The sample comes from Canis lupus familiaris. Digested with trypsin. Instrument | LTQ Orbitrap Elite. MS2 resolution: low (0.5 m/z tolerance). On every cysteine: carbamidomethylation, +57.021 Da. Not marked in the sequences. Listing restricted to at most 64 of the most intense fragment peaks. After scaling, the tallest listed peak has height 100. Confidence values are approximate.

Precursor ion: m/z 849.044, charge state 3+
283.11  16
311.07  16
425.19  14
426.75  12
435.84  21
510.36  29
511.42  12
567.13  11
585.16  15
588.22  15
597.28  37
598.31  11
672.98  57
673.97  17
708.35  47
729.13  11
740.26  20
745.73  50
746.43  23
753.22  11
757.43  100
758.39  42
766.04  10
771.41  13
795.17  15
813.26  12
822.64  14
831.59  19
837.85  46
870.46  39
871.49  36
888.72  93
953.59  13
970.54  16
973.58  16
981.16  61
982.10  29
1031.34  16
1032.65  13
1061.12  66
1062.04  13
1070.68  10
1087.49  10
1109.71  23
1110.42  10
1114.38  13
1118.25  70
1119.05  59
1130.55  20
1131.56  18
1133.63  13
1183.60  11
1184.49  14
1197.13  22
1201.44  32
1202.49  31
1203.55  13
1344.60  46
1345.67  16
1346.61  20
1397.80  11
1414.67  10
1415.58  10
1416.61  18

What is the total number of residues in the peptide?
It has 21 residues.

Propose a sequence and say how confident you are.
YFNCGQTCVAPDYVLCSPHTR
How sure: 99%
Other possibilities: none close

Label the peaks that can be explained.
[(283.11, "a2"), (311.07, "b2"), (425.19, "b3"), (435.84, "y7^2"), (510.36, "y4"), (511.42, "y4 M+1"), (567.13, "y9^2 or b4-18"), (585.16, "b4"), (597.28, "y5"), (598.31, "y5 M+1"), (672.98, "y11^2"), (708.35, "y12^2"), (745.73, "y19^3"), (753.22, "b6-17"), (757.43, "y6"), (758.39, "y6 M+1"), (837.85, "y14^2"), (870.46, "y7"), (888.72, "y15^2"), (981.16, "y17^2"), (1031.34, "b8"), (1061.12, "y18^2"), (1118.25, "y19^2"), (1130.55, "b9"), (1131.56, "b9 M+1"), (1201.44, "b10"), (1344.60, "y11"), (1345.67, "y11 M+1"), (1415.58, "y12")]

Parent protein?
aldehyde dehydrogenase [NAD(P)(+)] (ALDH3B1, A0A8I3N6Z5), residues 365 to 385 (not unique: other genes encoding it, 1).

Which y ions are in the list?
y4, y5, y6, y7, y11, y12, y14, y15, y17, y18 and y19.